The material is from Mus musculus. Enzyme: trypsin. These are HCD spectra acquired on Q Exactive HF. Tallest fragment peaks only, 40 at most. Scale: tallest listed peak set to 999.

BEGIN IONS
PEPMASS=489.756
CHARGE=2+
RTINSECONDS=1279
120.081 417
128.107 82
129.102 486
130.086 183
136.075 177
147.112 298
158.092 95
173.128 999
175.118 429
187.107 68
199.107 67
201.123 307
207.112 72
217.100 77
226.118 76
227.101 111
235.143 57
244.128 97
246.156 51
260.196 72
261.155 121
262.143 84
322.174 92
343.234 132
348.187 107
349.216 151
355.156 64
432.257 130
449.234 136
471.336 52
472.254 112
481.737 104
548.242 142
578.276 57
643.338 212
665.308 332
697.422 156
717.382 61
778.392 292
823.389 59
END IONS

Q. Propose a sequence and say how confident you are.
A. SIISETSNK, probability 99%

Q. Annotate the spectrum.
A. y1-H2O+ (129.102), y1-NH3+ (130.086), y1+ (147.112), a2+ (173.128), b2+ (201.123), y2-NH3+ (244.128), y2+ (261.155), y3+ (348.187), y4+ (449.234), y5+ (578.276), y6+ (665.308), y7+ (778.392)

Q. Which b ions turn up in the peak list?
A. b2.

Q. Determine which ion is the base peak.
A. Identity of m/z 173.128: a2+ - the first 2 residues (SI), charge 1+, minus CO.